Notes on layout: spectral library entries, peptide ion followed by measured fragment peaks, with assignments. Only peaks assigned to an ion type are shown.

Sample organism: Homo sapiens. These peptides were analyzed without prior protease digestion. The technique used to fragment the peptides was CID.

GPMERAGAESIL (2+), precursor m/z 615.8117
245.186 5 y2
329.144 4 internal-AGAE
450.202 4 b9++
484.716 10 b10-H2O++
493.722 14 b10++
541.259 49 b11-H2O++
550.264 100 b11++
571.266 7 b5
585.279 4 internal-PMERA
642.303 4 b6
770.362 5 b8
899.404 27 b9
945.501 7 y9
986.440 20 b10
Match confidence: almost certain

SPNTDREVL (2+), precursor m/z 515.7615
185.093 10 b2
231.170 3 y2
382.171 3 b4-H2O
400.183 5 b4
400.679 14 b7++
414.714 21 y7-H2O++
423.721 3 y7++
441.210 59 b8-H2O++
441.704 37 b8-NH3++
450.215 100 b8++
472.247 20 y8++
631.342 22 y5
732.390 17 y6
800.354 33 b7
828.426 4 y7-H2O
846.433 23 y7
899.422 48 b8
Match confidence: highly likely
Could also be: SPSQRDEVI	less likely

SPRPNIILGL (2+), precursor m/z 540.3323
171.113 3 y2-H2O
189.123 12 y2
227.175 5 internal-II
302.207 26 y3
341.193 5 b3
389.733 15 b7++
415.291 9 y4
437.269 10 b8-H2O++
437.761 4 b8-NH3++
446.274 84 b8++
465.780 15 b9-H2O++
474.785 67 b9++
665.374 27 b6
739.472 3 y7
778.457 100 b7
891.542 48 b8
948.566 12 b9
Match confidence: almost certain

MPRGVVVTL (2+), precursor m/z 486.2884
201.124 5 internal-VT
215.139 4 y2-H2O
233.150 43 y2
314.208 5 y3-H2O
332.218 6 y3
370.218 4 b7++
385.202 1 b3
411.737 28 b8-H2O++
411.763 2 y8-H2O++
413.277 2 y4-H2O
420.742 40 b8++
431.287 2 y4
477.284 4 precursor-H2O++
509.320 2 internal-PRGVV
541.292 8 b5
608.388 5 internal-PRGVVV
640.361 31 b6
739.430 100 b7
822.463 2 b8-H2O
822.525 2 y8-H2O
840.472 15 b8
Match confidence: almost certain

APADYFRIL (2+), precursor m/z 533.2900
284.124 11 internal-PAD
355.161 15 b4
467.741 43 b8++
497.772 100 y8++
518.220 12 b5
524.284 12 precursor-H2O++
548.357 25 y4
711.422 41 y5
826.448 37 y6
897.490 42 y7
Match confidence: almost certain